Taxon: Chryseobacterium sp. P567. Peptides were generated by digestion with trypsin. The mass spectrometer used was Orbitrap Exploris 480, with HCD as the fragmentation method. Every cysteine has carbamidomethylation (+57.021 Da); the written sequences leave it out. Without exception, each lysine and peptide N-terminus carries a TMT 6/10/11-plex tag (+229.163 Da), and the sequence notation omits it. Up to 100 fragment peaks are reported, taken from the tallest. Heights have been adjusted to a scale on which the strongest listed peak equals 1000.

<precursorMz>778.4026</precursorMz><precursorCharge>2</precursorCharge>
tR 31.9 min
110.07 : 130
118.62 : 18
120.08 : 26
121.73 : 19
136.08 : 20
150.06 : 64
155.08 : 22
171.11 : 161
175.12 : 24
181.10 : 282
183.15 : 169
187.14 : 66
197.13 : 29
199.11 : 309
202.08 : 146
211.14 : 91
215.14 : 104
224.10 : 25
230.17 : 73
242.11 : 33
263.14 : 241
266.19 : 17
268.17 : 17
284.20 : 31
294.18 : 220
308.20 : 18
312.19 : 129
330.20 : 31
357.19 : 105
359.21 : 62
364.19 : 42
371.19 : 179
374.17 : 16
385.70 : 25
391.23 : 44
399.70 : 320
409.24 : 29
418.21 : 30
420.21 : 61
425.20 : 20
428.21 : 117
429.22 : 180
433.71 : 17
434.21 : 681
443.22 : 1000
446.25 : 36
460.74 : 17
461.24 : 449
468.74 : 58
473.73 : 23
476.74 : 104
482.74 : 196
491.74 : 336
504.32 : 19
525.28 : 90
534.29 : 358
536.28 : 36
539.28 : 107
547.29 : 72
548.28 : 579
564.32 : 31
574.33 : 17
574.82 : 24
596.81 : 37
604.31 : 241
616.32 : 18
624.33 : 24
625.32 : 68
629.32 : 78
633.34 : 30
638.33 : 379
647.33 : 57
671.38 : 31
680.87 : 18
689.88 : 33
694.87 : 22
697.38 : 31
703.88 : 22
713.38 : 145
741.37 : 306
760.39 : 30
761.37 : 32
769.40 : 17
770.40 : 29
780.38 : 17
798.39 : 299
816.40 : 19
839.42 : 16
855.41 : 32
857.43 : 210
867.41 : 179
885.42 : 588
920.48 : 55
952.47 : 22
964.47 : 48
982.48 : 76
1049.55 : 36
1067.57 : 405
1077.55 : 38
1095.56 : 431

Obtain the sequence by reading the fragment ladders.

Precursor m/z 778.4026, charge 2+, neutral mass 1554.791 Da.

y ions read from the C-terminal end; the starting point is water plus a proton (19.018):
y1 150.06: +131.04 = M
y2 263.14: +113.08 = L/I
y3 364.19: +101.05 = T
y4 461.24: +97.05 = P
y5 574.33: +113.09 = L/I
y6 671.38: +97.05 = P
Difference between MH+ and the last y ion: 884.42 = a gap, left open

From a start of one proton (1.007), the b ions read from the N-terminal end:
b1 359.21: +358.20 = E with the terminal +229.16
b2 446.25: +87.04 = S
b3 547.29: +101.04 = T
b4 604.31: +57.02 = G
b5 741.37: +137.06 = H
b6 798.39: +57.02 = G
b7 885.42: +87.03 = S
b8 982.48: +97.06 = P
b9 1095.56: +113.08 = L/I

Sequence matched: ESTGHGSPLPTLM (theoretical mass 1554.791 Da). Caveat: nothing in these steps tells L from I.

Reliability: secure
Peak annotations: {"110.07": "imm. H", "150.06": "y1", "171.11": "internal-PT-CO", "181.10": "internal-PT-H2O", "183.15": "internal-PL-CO", "187.14": "internal-TL-CO", "197.13": "internal-TL-H2O", "199.11": "internal-PT", "211.14": "internal-PL", "215.14": "internal-TL", "224.10": "internal-GSP-H2O", "230.17": "whole tag", "242.11": "internal-GSP", "263.14": "y2", "294.18": "internal-LPT-H2O", "308.20": "internal-PLP", "312.19": "internal-LPT", "359.21": "b1", "364.19": "y3", "399.70": "b6²⁺", "409.24": "internal-PLPT", "434.21": "b7-H2O²⁺", "443.22": "b7²⁺", "446.25": "b2", "461.24": "y4", "482.74": "b8-H2O²⁺", "491.74": "b8²⁺", "539.28": "b9-H2O²⁺", "547.29": "b3", "548.28": "b9²⁺", "574.33": "y5", "596.81": "b10²⁺", "604.31": "b4", "638.33": "b11-H2O²⁺", "647.33": "b11²⁺", "671.38": "y6", "694.87": "b12-H2O²⁺", "703.88": "b12²⁺", "713.38": "a5", "741.37": "b5", "769.40": "p-H2O²⁺", "770.40": "a6", "780.38": "b6-H2O", "798.39": "b6", "857.43": "a7", "867.41": "b7-H2O", "885.42": "b7", "964.47": "b8-H2O", "982.48": "b8", "1067.57": "a9", "1077.55": "b9-H2O", "1095.56": "b9"}